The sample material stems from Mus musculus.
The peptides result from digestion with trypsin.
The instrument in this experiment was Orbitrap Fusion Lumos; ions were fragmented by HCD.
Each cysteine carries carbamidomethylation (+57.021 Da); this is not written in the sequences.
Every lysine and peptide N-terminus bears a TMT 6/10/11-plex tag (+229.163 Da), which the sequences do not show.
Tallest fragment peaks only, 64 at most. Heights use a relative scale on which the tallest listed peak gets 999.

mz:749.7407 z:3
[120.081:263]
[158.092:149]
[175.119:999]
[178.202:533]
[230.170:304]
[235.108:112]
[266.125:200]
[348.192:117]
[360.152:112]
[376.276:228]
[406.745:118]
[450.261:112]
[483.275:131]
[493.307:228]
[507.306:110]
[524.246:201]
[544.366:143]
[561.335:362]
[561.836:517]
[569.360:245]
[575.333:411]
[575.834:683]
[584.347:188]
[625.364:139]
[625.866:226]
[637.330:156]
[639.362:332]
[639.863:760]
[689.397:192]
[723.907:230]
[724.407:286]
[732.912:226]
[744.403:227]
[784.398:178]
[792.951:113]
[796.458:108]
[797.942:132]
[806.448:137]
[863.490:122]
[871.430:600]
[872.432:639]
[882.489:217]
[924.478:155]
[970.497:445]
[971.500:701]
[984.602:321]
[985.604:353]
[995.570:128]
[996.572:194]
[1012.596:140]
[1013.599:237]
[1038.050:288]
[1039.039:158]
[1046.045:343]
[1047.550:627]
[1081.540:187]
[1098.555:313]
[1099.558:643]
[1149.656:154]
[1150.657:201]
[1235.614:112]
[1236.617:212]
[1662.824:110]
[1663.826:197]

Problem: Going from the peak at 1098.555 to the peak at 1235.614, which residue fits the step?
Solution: The peaks are 137.059 apart, matching histidine (H) with residue mass 137.059.

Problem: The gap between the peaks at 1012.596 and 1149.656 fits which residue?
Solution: A gap of 137.060 fits histidine (H), residue mass 137.059.

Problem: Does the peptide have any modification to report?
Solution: Modifications to report: none.

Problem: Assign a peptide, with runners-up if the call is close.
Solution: {"SLRPESLHQVSFLFSDR": 0.99}

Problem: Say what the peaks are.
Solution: y(1) 175.119; y(7) isotope 872.432; y(7) 871.430; y(8) 970.497; b(8)++ 575.333; a(7) isotope 985.604; b(9)++ 639.362; a(7) 984.602; y(9) 1098.555; intact tag 230.170; imm(F) 120.081; b(3)-NH3 569.360; b(6)-NH3 882.489; y(4) 524.246; b(8) isotope 1150.657; y(6) 784.398; y(5) 637.330; b(8) 1149.656; y(1)-NH3 158.092; b(7) 1012.596; b(7)-NH3 995.570; b(5)++ 406.745; internal-SFL 348.192; b(6)++ 450.261; y(3)-NH3 360.152; y(10) 1235.614

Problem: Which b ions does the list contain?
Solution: b5, b6, b7, b8 and b9.

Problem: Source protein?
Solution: Catalase (Cat, P24270), residues 187 to 203; it is shared, with other genes numbering 1.

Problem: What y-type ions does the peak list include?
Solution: y1, y4, y5, y6, y7, y8, y9 and y10.

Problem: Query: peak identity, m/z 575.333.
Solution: m/z 575.333 represents b(8)++, namely the first 8 residues (SLRPESLH), charge 2+.